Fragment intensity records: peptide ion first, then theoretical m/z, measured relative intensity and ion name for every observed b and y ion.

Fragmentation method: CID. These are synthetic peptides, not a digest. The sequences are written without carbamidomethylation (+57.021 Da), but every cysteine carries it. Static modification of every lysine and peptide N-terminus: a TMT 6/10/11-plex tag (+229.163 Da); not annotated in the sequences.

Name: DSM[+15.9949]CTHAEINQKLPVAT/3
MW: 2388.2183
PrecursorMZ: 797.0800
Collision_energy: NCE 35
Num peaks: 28
345.197 9 b1
387.224 11 y4
489.205 12 b6++
493.316 5 y7++
500.308 8 y5
524.723 14 b7++
579.265 2 b3
589.244 40 b8++
645.786 28 b9++
671.401 3 y10++
702.808 14 b10++
706.919 6 y11++
739.295 5 b4
766.837 25 b11++
775.449 75 y12++
840.343 5 b5
857.566 11 y6
905.988 2 y14++
945.466 35 b12++
977.402 5 b6
985.624 8 y7
1002.008 100 b13++
1023.021 3 y16++
1048.439 2 b7
1099.667 17 y8
1212.751 6 y9
1341.794 5 y10
1412.831 3 y11

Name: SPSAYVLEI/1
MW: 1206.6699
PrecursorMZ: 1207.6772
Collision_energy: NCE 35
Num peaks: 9
473.297 1 y4
501.287 5 b3
572.324 16 b4
707.397 11 y6
735.387 52 b5
834.456 72 b6
891.482 11 y8
947.540 63 b7
1076.583 100 b8

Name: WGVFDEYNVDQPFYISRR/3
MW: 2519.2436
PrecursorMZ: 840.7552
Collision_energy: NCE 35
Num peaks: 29
416.250 2 b1
421.238 2 y6++
469.764 11 y7++
473.271 4 b2
531.336 2 y4
533.793 100 y8++
572.339 8 b3
591.307 3 y9++
640.841 1 y10++
694.399 2 y5
697.862 2 y11++
719.408 7 b4
779.394 24 y12++
834.435 20 b5
843.915 3 y13++
901.429 2 y14++
938.521 5 y7
963.477 17 b6
974.963 3 y15++
1024.497 4 y16++
1053.008 6 y17++
1066.579 6 y8
1126.541 4 b7
1173.573 12 b17++
1181.606 14 y9
1240.584 5 b8
1339.652 3 b9
1454.679 44 b10
1582.738 3 b11

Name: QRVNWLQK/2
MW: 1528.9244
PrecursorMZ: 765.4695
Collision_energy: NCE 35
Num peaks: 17
358.229 19 b1
376.276 95 y1
457.264 3 b5++
504.334 66 y2
514.330 34 b2
577.835 36 b7++
586.859 62 y7++
613.398 18 b3
617.418 46 y3
727.441 44 b4
803.498 34 y4
913.521 26 b5
917.541 51 y5
1016.609 61 y6
1026.605 67 b6
1154.663 100 b7
1172.710 74 y7

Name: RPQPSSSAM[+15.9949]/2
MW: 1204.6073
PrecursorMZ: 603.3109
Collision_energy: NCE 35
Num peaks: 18
237.090 4 y2
324.122 3 y3
354.721 2 b4++
386.271 19 b1
398.237 4 b5++
411.154 10 y4
441.753 9 b6++
483.324 2 b2
485.269 31 b7++
498.186 7 y5
520.788 100 b8++
611.383 13 b3
708.435 1 b4
795.467 4 b5
820.351 12 y8
882.500 4 b6
969.531 6 b7
1040.569 24 b8

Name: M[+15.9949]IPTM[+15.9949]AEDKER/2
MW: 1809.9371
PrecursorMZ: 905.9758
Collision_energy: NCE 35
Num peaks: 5
490.290 25 b2
661.419 100 y3
776.446 25 y4
1150.532 50 b8
1321.662 50 y9